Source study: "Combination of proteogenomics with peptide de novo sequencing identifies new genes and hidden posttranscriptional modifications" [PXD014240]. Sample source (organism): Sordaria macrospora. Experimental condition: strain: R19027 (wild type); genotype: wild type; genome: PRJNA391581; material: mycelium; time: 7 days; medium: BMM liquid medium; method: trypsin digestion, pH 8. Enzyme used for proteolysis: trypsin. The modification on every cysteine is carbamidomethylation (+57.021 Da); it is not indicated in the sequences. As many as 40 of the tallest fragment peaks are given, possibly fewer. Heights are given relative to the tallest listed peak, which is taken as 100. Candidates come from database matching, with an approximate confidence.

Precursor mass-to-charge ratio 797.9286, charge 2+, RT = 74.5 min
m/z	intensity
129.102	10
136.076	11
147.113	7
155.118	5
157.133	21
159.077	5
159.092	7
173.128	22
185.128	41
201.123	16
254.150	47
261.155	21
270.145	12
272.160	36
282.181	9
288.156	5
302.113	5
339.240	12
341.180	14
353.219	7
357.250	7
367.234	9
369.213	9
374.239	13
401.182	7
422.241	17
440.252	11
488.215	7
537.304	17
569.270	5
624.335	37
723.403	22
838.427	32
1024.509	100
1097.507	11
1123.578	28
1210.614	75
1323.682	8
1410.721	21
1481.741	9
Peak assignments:
m/z 147.11: y1 +K
m/z 261.16: y2 +N
m/z 374.24: y3 +L
m/z 537.30: y4 +Y
m/z 624.34: y5 +S
m/z 723.40: y6 +V
m/z 838.43: y7 +D
m/z 1024.51: y8 +W
m/z 1123.58: y9 +V
m/z 1210.61: y10 +S
m/z 1323.68: y11 +I
m/z 1410.72: y12 +S
m/z 185.13: b2 +IA
m/z 272.16: b3 +S
m/z 129.10: y1-H2O
m/z 254.15: b3-H2O
m/z 367.23: b4-H2O
m/z 157.13: a2
m/z 159.08: internal AS
m/z 173.13: internal SI-CO
m/z 201.12: internal SI
m/z 270.15: internal SIS-H2O
m/z 288.16: internal SIS
m/z 302.11: internal WD
m/z 401.18: internal VWD
m/z 488.22: internal SVWD
m/z 136.08: immonium Y
m/z 159.09: immonium W
First choice: IASISVWDVSYLNK (confidence 0.99)
Elemental formula: C74H115N17O22 | Matched intensity: 85% | Bond coverage: 12 of 13